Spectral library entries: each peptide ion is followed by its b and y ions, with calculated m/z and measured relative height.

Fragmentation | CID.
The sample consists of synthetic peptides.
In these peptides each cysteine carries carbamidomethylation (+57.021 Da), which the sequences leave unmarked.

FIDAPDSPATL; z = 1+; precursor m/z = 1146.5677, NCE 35
	376.187 | 15 "b_3"
	401.239 | 116 "y_4"
	447.224 | 41 "b_4"
	488.271 | 83 "y_5"
	544.277 | 30 "b_5"
	603.298 | 5 "y_6"
	659.304 | 30 "b_6"
	700.351 | 999 "y_7"
	746.336 | 298 "b_7"
	771.388 | 310 "y_8"
	843.388 | 32 "b_8"
	886.415 | 111 "y_9"
	914.425 | 249 "b_9"
	999.499 | 7 "y_10"
	1015.473 | 559 "b_10"

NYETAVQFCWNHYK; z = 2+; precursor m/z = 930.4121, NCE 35
	278.114 | 34 "b_2"
	310.176 | 43 "y_2"
	407.156 | 114 "b_3"
	447.235 | 70 "y_3"
	508.204 | 36 "b_4"
	561.278 | 274 "y_4"
	579.241 | 111 "b_5"
	591.761 | 19 "y_8^2+"
	641.295 | 48 "y_9^2+"
	676.814 | 33 "y_10^2+"
	678.309 | 133 "b_6"
	727.338 | 200 "y_11^2+"
	747.357 | 168 "y_5"
	775.828 | 5 "b_12^2+"
	791.859 | 300 "y_12^2+"
	806.368 | 69 "b_7"
	857.359 | 40 "b_13^2+"
	873.391 | 156 "y_13^2+"
	907.388 | 458 "y_6"
	953.436 | 67 "b_8"
	1054.456 | 712 "y_7"
	1113.467 | 47 "b_9"
	1182.515 | 999 "y_8"
	1281.583 | 652 "y_9"
	1299.546 | 35 "b_10"
	1352.620 | 315 "y_10"
	1413.589 | 44 "b_11"
	1453.668 | 294 "y_11"
	1550.648 | 155 "b_12"
	1582.711 | 93 "y_12"
	1713.711 | 77 "b_13"

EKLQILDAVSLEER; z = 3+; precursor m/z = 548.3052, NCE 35
	175.119 | 37 "y_1"
	186.118 | 1 "b_3^2+"
	217.106 | 2 "y_3^2+"
	250.147 | 2 "b_4^2+"
	258.145 | 22 "b_2"
	273.648 | 36 "y_4^2+"
	304.162 | 159 "y_2"
	317.164 | 169 "y_5^2+"
	363.231 | 53 "b_6^2+"
	366.698 | 88 "y_6^2+"
	371.229 | 14 "b_3"
	402.217 | 51 "y_7^2+"
	420.745 | 19 "b_7^2+"
	433.204 | 460 "y_3"
	456.263 | 133 "b_8^2+"
	459.730 | 61 "y_8^2+"
	499.287 | 25 "b_4"
	505.798 | 530 "b_9^2+"
	516.272 | 45 "y_9^2+"
	572.814 | 22 "y_10^2+"
	605.856 | 212 "b_11^2+"
	612.372 | 45 "b_5"
	633.320 | 999 "y_5"
	636.843 | 17 "y_11^2+"
	670.377 | 113 "b_12^2+"
	693.385 | 21 "y_12^2+"
	725.456 | 50 "b_6"
	732.389 | 123 "y_6"
	734.898 | 47 "b_13^2+"
	757.433 | 6 "y_13^2+"
	803.426 | 35 "y_7"
	840.483 | 34 "b_7"
	911.520 | 91 "b_8"
	918.453 | 68 "y_8"
	1010.588 | 75 "b_9"
	1097.620 | 15 "b_10"

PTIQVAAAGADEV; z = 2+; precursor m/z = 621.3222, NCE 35
	199.108 | 56 "b_2"
	247.129 | 38 "y_2"
	312.192 | 30 "b_3"
	362.156 | 75 "y_3"
	433.193 | 71 "y_4"
	440.250 | 99 "b_4"
	490.214 | 758 "y_5"
	539.319 | 343 "b_5"
	561.251 | 706 "y_6"
	610.356 | 484 "b_6"
	632.289 | 373 "y_7"
	681.393 | 786 "b_7"
	703.326 | 290 "y_8"
	752.430 | 999 "b_8"
	802.394 | 192 "y_9"
	809.452 | 84 "b_9"
	880.489 | 166 "b_10"
	930.453 | 58 "y_10"
	995.516 | 82 "b_11"
	1043.537 | 13 "y_11"
	1124.558 | 85 "b_12"
	1144.584 | 1 "y_12"

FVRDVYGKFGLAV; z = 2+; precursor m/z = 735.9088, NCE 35
	247.144 | 25 "b_2"
	302.207 | 9 "y_3"
	346.211 | 7 "y_7^2+"
	359.229 | 13 "y_4"
	403.245 | 132 "b_3"
	419.216 | 7 "b_7^2+"
	477.276 | 7 "y_9^2+"
	483.264 | 79 "b_8^2+"
	506.297 | 317 "y_5"
	518.272 | 308 "b_4"
	556.798 | 241 "b_9^2+"
	585.309 | 195 "b_10^2+"
	612.840 | 100 "y_11^2+"
	617.341 | 520 "b_5"
	634.392 | 108 "y_6"
	641.851 | 292 "b_11^2+"
	662.375 | 57 "y_12^2+"
	677.369 | 804 "b_12^2+"
	691.414 | 217 "y_7"
	780.404 | 999 "b_6"
	837.425 | 461 "b_7"
	854.477 | 429 "y_8"
	953.545 | 85 "y_9"
	965.520 | 811 "b_8"
	1068.572 | 73 "y_10"
	1112.589 | 157 "b_9"
	1169.610 | 68 "b_10"
	1224.674 | 22 "y_11"
	1282.694 | 22 "b_11"
	1353.731 | 3 "b_12"

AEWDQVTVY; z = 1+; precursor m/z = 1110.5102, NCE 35
	382.197 | 2 "y_3"
	387.166 | 11 "b_3"
	481.266 | 3 "y_4"
	502.193 | 28 "b_4"
	609.324 | 9 "y_5"
	630.252 | 46 "b_5"
	724.351 | 4 "y_6"
	729.320 | 237 "b_6"
	830.368 | 126 "b_7"
	910.430 | 23 "y_7"
	929.436 | 999 "b_8"

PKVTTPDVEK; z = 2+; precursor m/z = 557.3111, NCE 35
	226.155 | 268 "b_2"
	276.155 | 24 "y_2"
	294.155 | 3 "y_5^2+"
	325.223 | 227 "b_3"
	375.224 | 145 "y_3"
	395.203 | 11 "y_7^2+"
	426.271 | 76 "b_4"
	490.251 | 20 "y_4"
	508.785 | 239 "y_9^2+"
	527.319 | 141 "b_5"
	587.304 | 173 "y_5"
	624.372 | 10 "b_6"
	688.351 | 125 "y_6"
	739.398 | 151 "b_7"
	789.399 | 542 "y_7"
	838.467 | 62 "b_8"
	888.467 | 999 "y_8"
	967.509 | 125 "b_9"
	1016.562 | 18 "y_9"

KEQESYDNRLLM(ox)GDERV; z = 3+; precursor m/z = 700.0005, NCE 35
	258.127 | 35 "b_4^2+"
	258.145 | 35 "b_2"
	274.187 | 54 "y_2"
	288.143 | 6 "y_5^2+"
	383.174 | 23 "b_6^2+"
	386.203 | 36 "b_3"
	403.230 | 626 "y_3"
	418.203 | 12 "y_7^2+"
	515.246 | 34 "b_4"
	518.257 | 29 "y_4"
	575.278 | 66 "y_5"
	575.760 | 66 "b_9^2+"
	602.278 | 47 "b_5"
	609.817 | 466 "y_10^2+"
	632.302 | 139 "b_10^2+"
	667.330 | 509 "y_11^2+"
	688.844 | 72 "b_11^2+"
	722.314 | 34 "y_6"
	748.862 | 38 "y_12^2+"
	762.362 | 24 "b_12^2+"
	765.341 | 24 "b_6"
	792.378 | 197 "y_13^2+"
	835.398 | 38 "y_7"
	848.386 | 999 "b_14^2+"
	856.899 | 99 "y_14^2+"
	880.368 | 453 "b_7"
	912.907 | 207 "b_15^2+"
	920.928 | 292 "y_15^2+"
	948.482 | 24 "y_8"
	985.450 | 581 "y_16^2+"
	990.958 | 58 "b_16^2+"
	994.411 | 7 "b_8"
	1104.583 | 7 "y_9"
	1150.512 | 8 "b_9"
	1218.626 | 5 "y_10"
	1263.596 | 2 "b_10"
	1333.653 | 1 "y_11"
	1376.680 | 3 "b_11"

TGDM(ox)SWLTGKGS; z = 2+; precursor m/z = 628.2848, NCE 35
	274.103 | 100 "b_3"
	291.166 | 99 "y_3"
	348.188 | 733 "y_4"
	418.219 | 1 "y_8^2+"
	421.139 | 140 "b_4"
	449.235 | 999 "y_5"
	491.737 | 40 "y_9^2+"
	508.171 | 88 "b_5"
	547.253 | 101 "b_10^2+"
	549.250 | 118 "y_10^2+"
	562.320 | 709 "y_6"
	575.763 | 518 "b_11^2+"
	577.761 | 71 "y_11^2+"
	694.250 | 171 "b_6"
	748.399 | 246 "y_7"
	807.334 | 448 "b_7"
	835.431 | 272 "y_8"
	908.382 | 325 "b_8"
	965.403 | 133 "b_9"
	982.466 | 137 "y_9"
	1093.498 | 94 "b_10"
	1097.493 | 74 "y_10"
	1150.520 | 7 "b_11"
	1154.515 | 13 "y_11"

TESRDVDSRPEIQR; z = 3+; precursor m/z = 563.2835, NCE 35
	175.119 | 5 "y_1"
	208.634 | 1 "y_3^2+"
	231.098 | 2 "b_2"
	237.619 | 1 "b_4^2+"
	273.156 | 1 "y_4^2+"
	295.132 | 1 "b_5^2+"
	303.178 | 1 "y_2"
	318.130 | 1 "b_3"
	321.682 | 8 "y_5^2+"
	399.733 | 4 "y_6^2+"
	416.262 | 15 "y_3"
	443.249 | 999 "y_7^2+"
	445.696 | 1 "b_8^2+"
	474.231 | 3 "b_4"
	500.762 | 3 "y_8^2+"
	523.747 | 19 "b_9^2+"
	545.304 | 19 "y_4"
	550.296 | 30 "y_9^2+"
	572.273 | 2 "b_10^2+"
	589.258 | 26 "b_5"
	607.810 | 7 "y_10^2+"
	636.794 | 14 "b_11^2+"
	642.357 | 55 "y_5"
	685.860 | 1 "y_11^2+"
	688.326 | 2 "b_6"
	693.336 | 6 "b_12^2+"
	729.376 | 6 "y_12^2+"
	757.366 | 19 "b_13^2+"
	798.458 | 1 "y_6"
	803.353 | 369 "b_7"
	885.490 | 1 "y_7"
	890.385 | 2 "b_8"
	1046.486 | 1 "b_9"

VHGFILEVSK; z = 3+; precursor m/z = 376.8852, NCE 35
	119.071 | 1 "b_2^2+"
	147.113 | 38 "y_1"
	167.110 | 10 "y_3^2+"
	231.632 | 69 "y_4^2+"
	234.145 | 75 "y_2"
	237.135 | 13 "b_2"
	277.658 | 79 "b_5^2+"
	288.174 | 483 "y_5^2+"
	294.156 | 7 "b_3"
	333.213 | 418 "y_3"
	334.200 | 999 "b_6^2+"
	344.716 | 24 "y_6^2+"
	398.721 | 381 "b_7^2+"
	418.250 | 18 "y_7^2+"
	441.224 | 40 "b_4"
	446.761 | 3 "y_8^2+"
	448.255 | 97 "b_8^2+"
	462.256 | 963 "y_4"
	491.771 | 575 "b_9^2+"
	515.290 | 16 "y_9^2+"
	554.309 | 562 "b_5"
	575.340 | 295 "y_5"
	667.393 | 101 "b_6"
	688.424 | 3 "y_6"
	796.435 | 21 "b_7"

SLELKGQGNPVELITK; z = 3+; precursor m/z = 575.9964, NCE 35
	181.126 | 1 "y_3^2+"
	201.123 | 66 "b_2"
	237.668 | 1 "y_4^2+"
	248.160 | 7 "y_2"
	302.189 | 1 "y_5^2+"
	314.687 | 1 "b_6^2+"
	330.166 | 25 "b_3"
	361.245 | 6 "y_3"
	378.716 | 4 "b_7^2+"
	400.250 | 284 "y_7^2+"
	407.227 | 5 "b_8^2+"
	443.250 | 29 "b_4"
	457.271 | 22 "y_8^2+"
	464.248 | 75 "b_9^2+"
	474.329 | 11 "y_4"
	485.782 | 12 "y_9^2+"
	512.775 | 13 "b_10^2+"
	562.309 | 24 "b_11^2+"
	571.345 | 2 "b_5"
	578.322 | 1 "y_11^2+"
	603.371 | 62 "y_5"
	626.830 | 3 "b_12^2+"
	628.366 | 2 "b_6"
	642.370 | 53 "y_12^2+"
	683.372 | 7 "b_13^2+"
	698.912 | 170 "y_13^2+"
	702.440 | 24 "y_6"
	739.914 | 7 "b_14^2+"
	756.425 | 20 "b_7"
	763.433 | 999 "y_14^2+"
	790.438 | 2 "b_15^2+"
	799.492 | 249 "y_7"
	813.446 | 14 "b_8"
	819.975 | 4 "y_15^2+"
	913.535 | 2 "y_8"
	927.489 | 72 "b_9"
	970.557 | 9 "y_9"
	1024.542 | 1 "b_10"
	1155.637 | 1 "y_11"
	1365.737 | 1 "b_13"